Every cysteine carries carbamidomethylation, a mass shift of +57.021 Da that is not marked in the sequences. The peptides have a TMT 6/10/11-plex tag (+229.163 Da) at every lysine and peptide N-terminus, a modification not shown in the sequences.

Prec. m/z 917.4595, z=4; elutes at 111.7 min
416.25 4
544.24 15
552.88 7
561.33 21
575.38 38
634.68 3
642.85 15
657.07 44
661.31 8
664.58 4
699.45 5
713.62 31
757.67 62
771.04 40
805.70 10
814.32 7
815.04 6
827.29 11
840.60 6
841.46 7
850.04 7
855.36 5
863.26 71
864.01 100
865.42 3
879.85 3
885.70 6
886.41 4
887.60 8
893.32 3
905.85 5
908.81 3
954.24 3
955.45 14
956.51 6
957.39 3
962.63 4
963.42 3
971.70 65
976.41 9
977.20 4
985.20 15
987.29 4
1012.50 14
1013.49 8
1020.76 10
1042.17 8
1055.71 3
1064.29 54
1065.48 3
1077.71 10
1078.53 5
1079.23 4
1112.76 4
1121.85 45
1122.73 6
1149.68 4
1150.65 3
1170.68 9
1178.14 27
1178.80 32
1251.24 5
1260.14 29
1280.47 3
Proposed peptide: GEQPWQGHYIDSAQDPDWVANRPEWVK, 99%
Molecular formula: C161[13C]8H242N42[15N]2O48; Monoisotopic mass: 3665.8057 Da; Precursor error: +0.9 ppm; Share of listed intensity explained: 58%; Bond coverage: 16 of 26; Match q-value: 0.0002; Protein's organism: Paratrimastix pyriformis; Order not shown by the fragments: G1-E2, P4-W5, Q14-D15, P16-D17, V19-R22, P23-E24, W25-K27
Identified fragments: b15++ at 971.70, y10++ at 757.67, y16++ at 1064.29, y17++ at 1121.85, b9++ or y14+++ at 657.07, b11++ at 771.04, b8++ at 575.38, b10++ at 713.62, y18++ at 1178.14, y14++ at 985.20, b3 at 544.24, b7 at 1012.50, b6 at 955.45, b5 at 827.29, y15++ at 1020.76, b17++ at 1077.71, b18++ at 1170.68, y14-H2O++ or y14-NH3++ at 976.41, y3 at 661.31, b7 isotope at 1013.49, y5 at 887.60, b13++ at 850.04, b6 isotope at 956.51, b8 at 1149.68, b2 at 416.25, b8 isotope at 1150.65

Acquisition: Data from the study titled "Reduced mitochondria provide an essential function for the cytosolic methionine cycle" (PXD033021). Sample organism: Paratrimastix pyriformis. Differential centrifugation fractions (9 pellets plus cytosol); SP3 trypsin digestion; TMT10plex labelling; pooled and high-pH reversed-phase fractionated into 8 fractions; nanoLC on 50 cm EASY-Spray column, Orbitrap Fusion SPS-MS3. Proteins were proteolysed with trypsin. MS2 spectra: CID, acquired on Orbitrap Fusion. The fragment scans are low resolution (about ±0.5 m/z).